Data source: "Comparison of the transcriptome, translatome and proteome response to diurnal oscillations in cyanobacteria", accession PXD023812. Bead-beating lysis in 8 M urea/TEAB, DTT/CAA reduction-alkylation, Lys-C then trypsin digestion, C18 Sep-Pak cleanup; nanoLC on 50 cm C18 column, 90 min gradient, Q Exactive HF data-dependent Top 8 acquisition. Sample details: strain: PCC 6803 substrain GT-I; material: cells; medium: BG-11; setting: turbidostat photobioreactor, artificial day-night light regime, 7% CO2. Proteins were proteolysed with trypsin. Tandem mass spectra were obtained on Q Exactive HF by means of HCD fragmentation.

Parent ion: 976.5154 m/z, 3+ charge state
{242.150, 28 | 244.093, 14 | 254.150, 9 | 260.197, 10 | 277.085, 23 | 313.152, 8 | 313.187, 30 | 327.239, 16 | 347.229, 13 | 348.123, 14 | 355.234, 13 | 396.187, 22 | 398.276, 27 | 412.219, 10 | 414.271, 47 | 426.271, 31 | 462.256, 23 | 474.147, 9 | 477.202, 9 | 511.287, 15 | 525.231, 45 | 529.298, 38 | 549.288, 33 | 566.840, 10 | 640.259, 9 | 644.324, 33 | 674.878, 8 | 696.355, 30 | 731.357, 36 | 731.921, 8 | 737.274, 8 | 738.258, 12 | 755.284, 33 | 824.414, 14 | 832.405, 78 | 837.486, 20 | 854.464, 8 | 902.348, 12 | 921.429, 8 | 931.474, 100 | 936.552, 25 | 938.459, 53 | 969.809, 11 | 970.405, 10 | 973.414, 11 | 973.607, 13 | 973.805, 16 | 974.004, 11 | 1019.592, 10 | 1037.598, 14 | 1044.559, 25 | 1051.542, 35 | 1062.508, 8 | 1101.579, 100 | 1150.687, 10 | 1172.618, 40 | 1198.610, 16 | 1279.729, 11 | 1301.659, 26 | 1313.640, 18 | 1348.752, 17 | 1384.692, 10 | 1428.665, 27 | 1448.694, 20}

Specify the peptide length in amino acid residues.
Its length is 29 residues.

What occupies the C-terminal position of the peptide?
K, that is, lysine.

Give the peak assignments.
260.197 is y2 | 414.271 is y4 | 529.298 is y5 | 644.324 is y6 | 731.357 is y7 | 832.405 is y8 | 931.474 is y9 | 1044.559 is y10 | 1101.579 is y11 | 1172.618 is y12 | 1301.659 is y13 | 1448.694 is y14 | 242.150 is b3 | 355.234 is b4 | 426.271 is b5 | 837.486 is b9 | 936.552 is b10 | 1037.598 is b11 | 1150.687 is b12 | 1279.729 is b13 | 511.287 is y5-H2O | 1384.692 is y14-CH4SO | 1019.592 is b11-H2O | 1348.752 is b14-H2O | 327.239 is a4 | 398.276 is a5 | 277.085 is internal M(ox)E | 313.152 is internal PNT | 313.187 is internal AGLA | 348.123 is internal M(ox)EA | 412.219 is internal PNTV | 477.202 is internal ESLM(ox)

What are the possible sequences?
LAGLAPNTVVTLESLM(ox)EAGIVTSN(deam)DGPLK 99%

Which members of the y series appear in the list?
y2, y4, y5, y6, y7, y8, y9, y10, y11, y12, y13 and y14.